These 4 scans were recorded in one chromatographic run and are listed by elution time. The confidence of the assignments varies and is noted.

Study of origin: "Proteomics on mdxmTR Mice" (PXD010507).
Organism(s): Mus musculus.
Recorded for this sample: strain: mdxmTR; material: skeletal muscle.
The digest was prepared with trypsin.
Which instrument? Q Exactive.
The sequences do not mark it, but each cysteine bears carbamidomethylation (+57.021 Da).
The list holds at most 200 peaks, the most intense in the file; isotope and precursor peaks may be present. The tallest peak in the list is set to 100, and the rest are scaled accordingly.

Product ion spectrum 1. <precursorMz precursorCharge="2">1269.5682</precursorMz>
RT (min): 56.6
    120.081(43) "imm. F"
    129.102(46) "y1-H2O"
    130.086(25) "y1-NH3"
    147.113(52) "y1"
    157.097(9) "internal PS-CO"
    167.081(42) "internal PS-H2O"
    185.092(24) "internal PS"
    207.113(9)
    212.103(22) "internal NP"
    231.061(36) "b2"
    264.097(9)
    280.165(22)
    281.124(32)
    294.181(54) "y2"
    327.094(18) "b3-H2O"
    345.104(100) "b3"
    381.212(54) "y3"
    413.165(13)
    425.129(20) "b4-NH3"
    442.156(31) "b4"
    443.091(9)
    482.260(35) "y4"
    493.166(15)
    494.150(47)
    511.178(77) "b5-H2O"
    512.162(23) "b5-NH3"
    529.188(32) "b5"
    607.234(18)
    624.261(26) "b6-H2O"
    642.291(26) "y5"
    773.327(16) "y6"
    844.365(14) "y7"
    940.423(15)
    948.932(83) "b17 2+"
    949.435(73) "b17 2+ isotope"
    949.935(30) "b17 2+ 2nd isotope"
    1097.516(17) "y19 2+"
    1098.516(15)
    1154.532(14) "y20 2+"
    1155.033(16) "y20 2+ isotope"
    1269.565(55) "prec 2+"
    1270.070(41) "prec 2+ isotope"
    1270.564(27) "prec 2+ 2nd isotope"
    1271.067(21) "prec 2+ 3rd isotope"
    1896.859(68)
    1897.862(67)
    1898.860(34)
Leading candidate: DDNPSLPPFERPEAEAMCTSFK [0.99]
Monoisotopic mass: 2537.1203 Da
Precursor error: +0.6 ppm

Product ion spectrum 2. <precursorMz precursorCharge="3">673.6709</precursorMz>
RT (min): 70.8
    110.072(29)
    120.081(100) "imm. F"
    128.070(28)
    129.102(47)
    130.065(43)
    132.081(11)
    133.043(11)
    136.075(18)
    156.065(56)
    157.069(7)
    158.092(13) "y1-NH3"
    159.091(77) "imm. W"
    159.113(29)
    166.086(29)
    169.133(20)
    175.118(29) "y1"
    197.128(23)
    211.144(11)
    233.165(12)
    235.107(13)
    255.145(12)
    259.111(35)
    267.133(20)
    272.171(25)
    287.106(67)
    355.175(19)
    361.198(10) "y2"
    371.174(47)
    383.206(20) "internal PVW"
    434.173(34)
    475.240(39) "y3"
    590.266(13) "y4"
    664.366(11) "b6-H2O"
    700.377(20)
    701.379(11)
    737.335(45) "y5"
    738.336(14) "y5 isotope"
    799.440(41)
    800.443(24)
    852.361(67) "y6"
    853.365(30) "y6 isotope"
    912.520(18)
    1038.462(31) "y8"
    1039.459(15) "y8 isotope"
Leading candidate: EDIKPVWLSVDFDNWR [0.90]
Monoisotopic mass: 2017.9898 Da
Precursor error: +0.5 ppm

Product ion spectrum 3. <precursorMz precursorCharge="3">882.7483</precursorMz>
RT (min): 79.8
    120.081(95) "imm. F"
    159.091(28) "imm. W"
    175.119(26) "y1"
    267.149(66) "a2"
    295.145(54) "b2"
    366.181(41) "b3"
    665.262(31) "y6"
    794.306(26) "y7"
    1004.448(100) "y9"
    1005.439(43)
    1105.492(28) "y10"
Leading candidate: FFAFWGQDLNTLTTPLECGGESR [0.90]
Monoisotopic mass: 2645.2220 Da
Precursor error: +0.4 ppm

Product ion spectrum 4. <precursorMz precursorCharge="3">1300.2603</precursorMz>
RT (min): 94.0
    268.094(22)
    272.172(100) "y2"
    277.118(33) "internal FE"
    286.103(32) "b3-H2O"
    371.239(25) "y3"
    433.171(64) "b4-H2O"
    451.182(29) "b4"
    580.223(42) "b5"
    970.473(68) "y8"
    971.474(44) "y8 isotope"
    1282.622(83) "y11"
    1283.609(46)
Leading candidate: (+42.01)-SSSFELSVQDLNDLLSDGSGCYSLPSQPCNEVVPR [0.60]; or another sequence or form [0.40]